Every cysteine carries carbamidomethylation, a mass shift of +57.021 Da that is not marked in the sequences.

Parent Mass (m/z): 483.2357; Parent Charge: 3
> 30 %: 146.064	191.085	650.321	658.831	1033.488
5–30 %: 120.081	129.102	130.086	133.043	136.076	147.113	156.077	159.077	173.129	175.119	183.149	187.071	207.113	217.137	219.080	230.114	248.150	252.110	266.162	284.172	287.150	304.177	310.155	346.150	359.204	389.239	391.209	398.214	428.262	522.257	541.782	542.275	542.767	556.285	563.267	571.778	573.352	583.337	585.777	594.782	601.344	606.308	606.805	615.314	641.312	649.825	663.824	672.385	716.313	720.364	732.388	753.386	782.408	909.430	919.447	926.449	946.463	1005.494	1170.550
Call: MSFRPICSANHK
Confidence: 99%
Also possible: nothing close
Modified residues: only the fixed ones
Calculated mass: 1446.6860 Da
Error: -0.5 ppm
Cleavages seen: 10 of 11
From protein: Beta-crystallin A3 (CRYBA1, P11843)
Protein positions: 111-122
Organism: Bos taurus
Measured neutral mass: 1446.685 Da
Residues whose order the peaks leave open: S8-A9
Assignments: 147.11 y1; 284.17 y2; 398.21 y3; 556.29 y5; 716.31 y6; 926.45 y8; 541.78 y9 2+; 615.31 y10 2+; 658.83 y11 2+; 219.08 b2; 310.16 b5 2+; 732.39 b6; 129.10 y1-H2O; 130.09 y1-NH3; 266.16 y2-H2O; 909.43 y8-NH3; 606.31 y10-H2O 2+; 606.81 y10-NH3 2+; 649.83 y11-H2O 2+; 650.32 y11-NH3 2+; 191.09 a2; 159.08 int SA; 252.11 int NH; 304.18 int FR; 391.21 int SFR; 120.08 Imm-F; 133.04 Imm-C(cam)

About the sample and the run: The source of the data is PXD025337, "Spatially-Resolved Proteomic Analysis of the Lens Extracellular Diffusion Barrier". Organism of origin: Bos taurus. Conditions of this sample: material: lens cortex (laser capture microdissected). The protease here was trypsin. Data were collected with HCD fragmentation on Q Exactive Plus.